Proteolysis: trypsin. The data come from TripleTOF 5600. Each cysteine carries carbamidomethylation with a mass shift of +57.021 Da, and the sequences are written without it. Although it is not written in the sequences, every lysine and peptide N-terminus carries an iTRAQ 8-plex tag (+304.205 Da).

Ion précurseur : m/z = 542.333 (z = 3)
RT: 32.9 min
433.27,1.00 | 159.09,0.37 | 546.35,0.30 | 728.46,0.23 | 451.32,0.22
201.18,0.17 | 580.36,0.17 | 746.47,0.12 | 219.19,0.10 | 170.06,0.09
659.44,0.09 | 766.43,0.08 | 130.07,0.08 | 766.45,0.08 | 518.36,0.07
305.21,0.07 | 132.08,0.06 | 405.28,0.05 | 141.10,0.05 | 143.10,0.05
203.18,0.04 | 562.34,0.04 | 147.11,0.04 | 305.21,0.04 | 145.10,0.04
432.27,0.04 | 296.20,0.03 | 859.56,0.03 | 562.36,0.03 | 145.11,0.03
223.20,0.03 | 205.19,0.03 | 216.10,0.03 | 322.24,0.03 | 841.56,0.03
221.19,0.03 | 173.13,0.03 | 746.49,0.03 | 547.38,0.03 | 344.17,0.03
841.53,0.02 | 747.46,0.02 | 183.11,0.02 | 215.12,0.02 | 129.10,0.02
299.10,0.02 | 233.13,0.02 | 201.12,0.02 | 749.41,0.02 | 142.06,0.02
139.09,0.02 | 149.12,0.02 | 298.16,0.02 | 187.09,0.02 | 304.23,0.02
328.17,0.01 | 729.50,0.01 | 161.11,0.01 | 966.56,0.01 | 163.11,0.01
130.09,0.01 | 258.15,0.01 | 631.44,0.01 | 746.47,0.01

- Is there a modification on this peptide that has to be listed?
  No modifications to list.

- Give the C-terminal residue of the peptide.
  It is lysine (K).

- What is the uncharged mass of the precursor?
  From (m/z − 1.00728) × 3 we get 1623.977 Da.

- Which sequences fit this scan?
  QILSIWEK [almost certain]

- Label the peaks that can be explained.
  {"451.32": "y1 +K", "580.36": "y2 +E", "766.45": "y3 +W", "966.56": "y5 +SI", "433.27": "b1 +Q", "546.35": "b2 +I", "659.44": "b3 +L", "746.47": "b4 +S", "859.56": "b5 +I", "749.41": "y3-NH3", "728.46": "b4-H2O", "841.53": "b5-H2O", "405.28": "a1", "518.36": "a2", "631.44": "a3", "173.13": "int(LS-CO)", "183.11": "int(LS-H2O)", "201.12": "int(LS)", "159.09": "Imm-W", "305.21": "intact tag"}